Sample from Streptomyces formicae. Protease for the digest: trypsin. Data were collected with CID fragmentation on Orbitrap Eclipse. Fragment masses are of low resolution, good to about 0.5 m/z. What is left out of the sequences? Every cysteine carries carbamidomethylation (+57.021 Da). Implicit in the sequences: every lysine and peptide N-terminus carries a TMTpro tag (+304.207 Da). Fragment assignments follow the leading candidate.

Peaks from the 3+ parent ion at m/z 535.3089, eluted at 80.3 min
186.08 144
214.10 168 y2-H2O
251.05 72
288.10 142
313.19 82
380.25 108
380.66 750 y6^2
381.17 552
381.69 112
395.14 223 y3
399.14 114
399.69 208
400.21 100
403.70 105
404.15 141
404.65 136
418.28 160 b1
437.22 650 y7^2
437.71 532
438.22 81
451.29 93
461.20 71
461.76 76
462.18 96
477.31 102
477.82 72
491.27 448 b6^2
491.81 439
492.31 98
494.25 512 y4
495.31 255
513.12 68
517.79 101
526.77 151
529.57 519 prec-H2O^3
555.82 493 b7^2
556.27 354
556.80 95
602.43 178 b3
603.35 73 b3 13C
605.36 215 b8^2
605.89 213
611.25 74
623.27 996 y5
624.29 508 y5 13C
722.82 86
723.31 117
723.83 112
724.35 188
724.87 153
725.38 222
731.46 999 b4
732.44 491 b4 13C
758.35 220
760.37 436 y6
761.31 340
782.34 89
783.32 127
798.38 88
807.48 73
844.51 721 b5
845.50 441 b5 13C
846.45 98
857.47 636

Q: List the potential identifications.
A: LIAELHEVYGR
How sure: 99%

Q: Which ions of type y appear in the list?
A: y3, y4, y5, y6 and y7.

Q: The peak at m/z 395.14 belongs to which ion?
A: It is y3 at m/z 395.14: the last 3 residues (YGR), charge 1+.

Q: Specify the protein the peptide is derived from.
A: Uncharacterized protein (KY5_5994, A0A291QHD9), residues 179 to 189.

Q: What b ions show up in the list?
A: b1, b3, b4, b5, b6, b7 and b8.